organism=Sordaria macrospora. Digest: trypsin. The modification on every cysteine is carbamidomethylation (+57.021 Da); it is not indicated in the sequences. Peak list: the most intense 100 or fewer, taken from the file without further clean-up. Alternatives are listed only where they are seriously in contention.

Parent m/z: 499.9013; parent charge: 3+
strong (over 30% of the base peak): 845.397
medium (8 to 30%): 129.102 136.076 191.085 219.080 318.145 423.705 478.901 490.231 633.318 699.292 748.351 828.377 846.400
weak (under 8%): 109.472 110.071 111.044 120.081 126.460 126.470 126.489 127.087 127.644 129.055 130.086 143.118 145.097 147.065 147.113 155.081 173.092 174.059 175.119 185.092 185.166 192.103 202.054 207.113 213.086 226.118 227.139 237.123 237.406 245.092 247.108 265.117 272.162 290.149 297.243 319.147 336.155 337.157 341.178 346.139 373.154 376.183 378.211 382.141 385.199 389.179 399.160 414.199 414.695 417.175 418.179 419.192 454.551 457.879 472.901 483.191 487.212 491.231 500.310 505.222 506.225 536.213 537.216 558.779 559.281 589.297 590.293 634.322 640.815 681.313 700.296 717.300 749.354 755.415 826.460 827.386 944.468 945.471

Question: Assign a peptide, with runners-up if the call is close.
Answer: M[Oxidation]AYTAVPDKENDK
P(correct): 0.99

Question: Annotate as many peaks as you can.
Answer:
129.102  y1-18
130.086  y1-17
136.076  imm. Y
145.097  TA-28 internal
147.113  y1
155.081  b2-64
173.092  TA internal
185.092  PD-28 internal
191.085  a2
213.086  PD internal
219.080  b2
237.123  YT-28 internal
247.108  YT-18 internal
265.117  YT internal
272.162  TAV internal
318.145  b3-64
319.147  b3-64 13C
336.155  AYT internal
337.157  AYT internal 13C
376.183  y3
382.141  b3
414.199  y7-18^2+
414.695  y7-17^2+
419.192  b4-64
483.191  b4
487.212  y4-18
490.231  b5-64
491.231  b5-64 13C
505.222  y4
506.225  y4 13C
536.213  b5-18
537.216  b5-18 13C
558.779  y10^2+
589.297  b6-64
633.318  y5
634.322  y5 13C
699.292  PDKEND internal
700.296  PDKEND internal 13C
748.351  y6
749.354  y6 13C
827.386  y7-18
828.377  y7-17
845.397  y7
846.400  y7 13C
944.468  y8
945.471  y8 13C

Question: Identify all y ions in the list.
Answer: y1, y3, y4, y5, y6, y7, y8 and y10.

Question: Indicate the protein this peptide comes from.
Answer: phenylalanine--tRNA ligase (SMACR_05125, A0A8S8ZUV8), residues 326 to 338.

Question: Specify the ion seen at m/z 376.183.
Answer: You are looking at y3 at m/z 376.183, which corresponds to the last 3 residues (NDK), charge 1+.